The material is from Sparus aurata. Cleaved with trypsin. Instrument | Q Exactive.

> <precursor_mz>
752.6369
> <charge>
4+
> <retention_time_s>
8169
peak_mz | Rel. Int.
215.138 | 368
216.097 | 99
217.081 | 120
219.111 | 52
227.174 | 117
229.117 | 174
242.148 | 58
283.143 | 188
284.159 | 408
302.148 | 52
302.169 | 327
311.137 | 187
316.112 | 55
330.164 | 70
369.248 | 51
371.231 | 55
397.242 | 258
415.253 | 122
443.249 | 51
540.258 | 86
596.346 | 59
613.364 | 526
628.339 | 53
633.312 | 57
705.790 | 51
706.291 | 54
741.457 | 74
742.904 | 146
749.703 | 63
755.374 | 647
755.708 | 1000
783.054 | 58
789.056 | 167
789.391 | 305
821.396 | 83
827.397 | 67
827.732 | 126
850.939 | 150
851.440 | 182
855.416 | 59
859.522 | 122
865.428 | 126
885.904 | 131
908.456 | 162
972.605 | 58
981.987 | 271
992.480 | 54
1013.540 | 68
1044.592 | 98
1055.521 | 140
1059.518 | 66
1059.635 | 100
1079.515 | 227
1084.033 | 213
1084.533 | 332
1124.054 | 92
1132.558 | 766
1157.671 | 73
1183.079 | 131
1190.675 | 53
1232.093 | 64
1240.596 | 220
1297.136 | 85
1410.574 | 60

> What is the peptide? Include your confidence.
{"SITLIDTPGFFDTDRSEEELKPEIVR": "99%"}

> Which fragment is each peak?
{"int(IT)": 215.138, "int(DT)": 217.081, "int(LI)": 227.174, "int(ID)": 229.117, "b3-H2O": 284.159, "int(PGF)": 302.148, "b3": 302.169, "int(IDT)": 330.164, "y6(2+)": 371.231, "b4-H2O": 397.242, "b4": 415.253, "int(TLID)": 443.249, "y5": 613.364, "y6": 741.457, "y12(2+)": 742.904, "y19(3+)": 755.374, "y19(3+) iso1": 755.708, "y20(3+)": 789.056, "y20(3+) iso1": 789.391, "y21(3+)": 827.397, "y21(3+) iso1": 827.732, "y14(2+)": 850.939, "y14(2+) iso1": 851.440, "y15(2+)": 908.456, "y16(2+)": 981.987, "y17(2+)": 1055.521, "y18(2+)": 1084.033, "y18(2+) iso1": 1084.533, "y19-NH3(2+)": 1124.054, "y19(2+)": 1132.558, "y20(2+)": 1183.079, "y21(2+)": 1240.596, "y22(2+)": 1297.136}

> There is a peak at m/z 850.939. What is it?
The signal at m/z 850.939 corresponds to y14(2+), namely the last 14 residues (TDRSEEELKPEIVR), charge 2+.

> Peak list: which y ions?
y5, y6, y12, y14, y15, y16, y17, y18, y19, y20, y21 and y22.

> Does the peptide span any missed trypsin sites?
1 altogether: after R15.